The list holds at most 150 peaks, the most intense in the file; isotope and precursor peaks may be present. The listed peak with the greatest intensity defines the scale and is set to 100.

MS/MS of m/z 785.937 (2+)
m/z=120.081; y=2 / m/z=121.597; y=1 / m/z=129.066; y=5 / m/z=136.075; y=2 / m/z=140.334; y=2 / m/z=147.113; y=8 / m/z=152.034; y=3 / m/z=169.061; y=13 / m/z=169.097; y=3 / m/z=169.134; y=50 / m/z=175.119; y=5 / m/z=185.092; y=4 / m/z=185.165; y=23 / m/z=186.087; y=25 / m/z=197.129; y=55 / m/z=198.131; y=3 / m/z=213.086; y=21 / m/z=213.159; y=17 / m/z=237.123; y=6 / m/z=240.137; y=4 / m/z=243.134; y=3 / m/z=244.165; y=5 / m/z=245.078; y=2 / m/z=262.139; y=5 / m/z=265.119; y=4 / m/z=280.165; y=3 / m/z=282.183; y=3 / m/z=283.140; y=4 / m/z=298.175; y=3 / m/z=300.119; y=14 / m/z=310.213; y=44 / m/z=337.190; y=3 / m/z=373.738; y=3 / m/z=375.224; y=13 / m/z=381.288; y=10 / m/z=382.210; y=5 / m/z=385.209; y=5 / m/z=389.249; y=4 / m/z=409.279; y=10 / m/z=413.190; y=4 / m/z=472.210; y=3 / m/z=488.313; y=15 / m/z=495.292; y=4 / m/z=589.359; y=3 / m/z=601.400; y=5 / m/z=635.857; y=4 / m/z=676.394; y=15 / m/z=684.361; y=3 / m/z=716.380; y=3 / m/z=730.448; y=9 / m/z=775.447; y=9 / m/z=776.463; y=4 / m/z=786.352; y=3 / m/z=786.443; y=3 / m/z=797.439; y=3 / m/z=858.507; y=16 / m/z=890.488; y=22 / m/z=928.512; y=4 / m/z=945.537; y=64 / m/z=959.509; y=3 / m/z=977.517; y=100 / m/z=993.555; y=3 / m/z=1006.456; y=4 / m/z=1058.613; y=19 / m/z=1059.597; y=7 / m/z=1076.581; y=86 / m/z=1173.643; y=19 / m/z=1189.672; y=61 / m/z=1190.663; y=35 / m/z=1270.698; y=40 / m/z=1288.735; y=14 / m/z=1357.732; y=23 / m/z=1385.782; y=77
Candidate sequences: {"GQPVLVSDVSTILDK": 0.99}
Modifications: none | Calculated monoisotopic mass: 1569.8614 Da | Bonds covered: 13 of 14 | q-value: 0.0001 | Measured neutral mass: 1569.859 Da | Order not fixed by the main ion series: G1-Q2
Ion assignments: y1 = 147.113, b2-NH3 = 169.061, int. PV-CO = 169.134, int. VL-CO = 185.165, b2 = 186.087, int. PV = 197.129, int. PV+i = 198.131, int. VL = 213.159, y2 = 262.139, b3 = 283.140, int. PVL = 310.213, y3 = 375.224, b4 = 382.210, int. PVLV = 409.279, y4 = 488.313, b5 = 495.292, y5 = 589.359, y12-H2O^2 = 635.857, y6 = 676.394, y7 = 775.447, y8 = 890.488, y9-H2O = 959.509, y9 = 977.517, y10 = 1076.581, y11 = 1189.672, y12 = 1288.735, y13 = 1385.782

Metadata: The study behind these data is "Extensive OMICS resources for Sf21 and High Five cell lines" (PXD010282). Species listed for the study: Spodoptera frugiperda and Trichoplusia ni. Sample details: strain: High Five; material: cells; extract: tryptic peptides, high pH reversed-phase prefractionated; method: MaxQuant Andromeda peak list, HCD FTMS. Enzyme: trypsin. Fragments with a clear isotope pattern were recalculated as singly charged ions.